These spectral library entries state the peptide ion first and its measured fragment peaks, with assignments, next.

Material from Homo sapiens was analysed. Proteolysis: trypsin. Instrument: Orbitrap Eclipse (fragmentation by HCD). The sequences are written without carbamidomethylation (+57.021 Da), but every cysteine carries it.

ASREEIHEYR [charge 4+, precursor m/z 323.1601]
175.119:12 y1
225.821:6
229.031:24
236.726:6
302.645:41 y4++
334.943:6
338.180:28 y2
359.187:12 y5++
362.689:7
376.687:7
377.856:12 y8+++
400.857:7
406.866:100 y9+++
467.222:48 y3
474.227:11
502.223:46 int(SREE)
503.234:9
587.308:7
604.285:29 y4
615.308:35
Est. probability: 99%

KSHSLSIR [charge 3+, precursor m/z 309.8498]
125.097:8
136.974:57
140.087:7
143.826:8
149.231:7
154.590:17
154.985:31
173.128:26
175.119:28 y1
197.105:11
201.122:8
212.102:10 b4-NH3++
214.988:16
215.990:52
225.098:26
229.029:36
231.964:12
248.972:28
249.973:38
254.648:14
263.163:10
267.984:11
288.204:15 y2
298.170:14
304.173:13 parent-NH3+++
340.124:11
353.195:11 b3
375.233:100 y3
391.219:16 y7-H2O++
400.220:11 y7++
406.237:47
488.319:31 y4
557.338:10 y5-H2O
575.346:34 y5
617.160:10
622.822:12
Est. probability: 99%